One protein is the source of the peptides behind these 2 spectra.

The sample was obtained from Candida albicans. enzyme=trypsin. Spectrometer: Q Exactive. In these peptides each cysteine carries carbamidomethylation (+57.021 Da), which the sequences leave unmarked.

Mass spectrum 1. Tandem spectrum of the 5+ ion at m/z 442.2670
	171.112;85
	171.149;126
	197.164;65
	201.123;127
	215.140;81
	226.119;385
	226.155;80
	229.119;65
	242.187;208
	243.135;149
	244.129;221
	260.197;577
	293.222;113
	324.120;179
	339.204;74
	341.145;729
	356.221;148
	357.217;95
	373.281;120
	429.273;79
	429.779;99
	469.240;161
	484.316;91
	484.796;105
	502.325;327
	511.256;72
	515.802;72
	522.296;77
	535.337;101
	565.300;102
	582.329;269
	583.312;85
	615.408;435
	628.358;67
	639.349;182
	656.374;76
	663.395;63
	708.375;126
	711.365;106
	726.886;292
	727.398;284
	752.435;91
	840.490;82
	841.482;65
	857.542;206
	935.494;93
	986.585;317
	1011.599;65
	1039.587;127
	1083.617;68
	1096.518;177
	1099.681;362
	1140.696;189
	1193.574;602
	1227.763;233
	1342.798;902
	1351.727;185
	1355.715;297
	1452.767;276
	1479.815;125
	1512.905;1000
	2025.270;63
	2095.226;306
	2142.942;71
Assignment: LKPQDLGIDKIENKLEILK (confidence 99%)
Annotation: 1512.905 y13, 1342.798 y11, 341.145 internal PQD, 260.197 y2, 615.408 y5, 226.119 internal PQ, 1099.681 y9, 502.325 y4, 986.585 y8, 582.329 b5, 1227.763 y10, 244.129 internal DK, 242.187 b2, 857.542 y7, 469.240 internal KPQD, 243.135 internal IE, 356.221 internal LEI, 201.123 internal DL-CO, 373.281 y3, 484.796 y8-H2O++, 565.300 b5-NH3, 357.217 internal IDK, 484.316 y4-H2O, 752.435 b7, 171.112 internal LG, 215.140 internal IE-CO, 226.155 internal KP, 429.273 y7++, 339.204 b6-H2O++, 229.119 internal DL, 663.395 y11-NH3++
Likely also present: VVDPFTRKDWFDIK (4+), giving 522.296 y4, 708.375 y5, 1355.715 y10, 1452.767 y11

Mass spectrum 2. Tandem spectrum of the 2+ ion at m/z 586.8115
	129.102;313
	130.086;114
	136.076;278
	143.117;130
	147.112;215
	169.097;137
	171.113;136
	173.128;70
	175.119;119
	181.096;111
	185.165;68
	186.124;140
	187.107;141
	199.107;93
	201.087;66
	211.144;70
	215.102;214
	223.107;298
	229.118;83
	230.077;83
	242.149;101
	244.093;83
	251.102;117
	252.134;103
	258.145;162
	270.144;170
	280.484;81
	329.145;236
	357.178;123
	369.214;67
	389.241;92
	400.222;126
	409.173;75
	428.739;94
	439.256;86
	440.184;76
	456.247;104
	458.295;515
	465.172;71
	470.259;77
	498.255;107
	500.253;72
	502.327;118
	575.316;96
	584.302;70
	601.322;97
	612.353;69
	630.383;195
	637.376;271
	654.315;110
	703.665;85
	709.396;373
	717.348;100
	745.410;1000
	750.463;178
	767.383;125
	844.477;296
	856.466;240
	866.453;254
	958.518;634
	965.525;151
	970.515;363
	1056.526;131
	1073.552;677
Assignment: VDNVDQLIEK (confidence 99%)
Annotation: 745.410 y6, 1073.552 y9, 958.518 y8, 129.102 y1-H2O, 844.477 y7, 329.145 b3, 147.112 y1, 215.102 b2, 630.383 y5, 258.145 y2-H2O, 187.107 a2, 1056.526 y9-NH3, 357.178 internal DQL, 502.327 y4, 130.086 y1-NH3, 456.247 internal VDQL, 389.241 y3, 470.259 internal DQLI

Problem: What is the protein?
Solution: Probable electron transfer flavoprotein subunit beta (CAALFM_CR09510CA, A0A1D8PTZ6).

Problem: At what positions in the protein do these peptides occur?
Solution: LKPQDLGIDKIENKLEILK (219-237), VDNVDQLIEK (250-259).

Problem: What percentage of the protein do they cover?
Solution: 11% of the protein: 29 of 266 residues.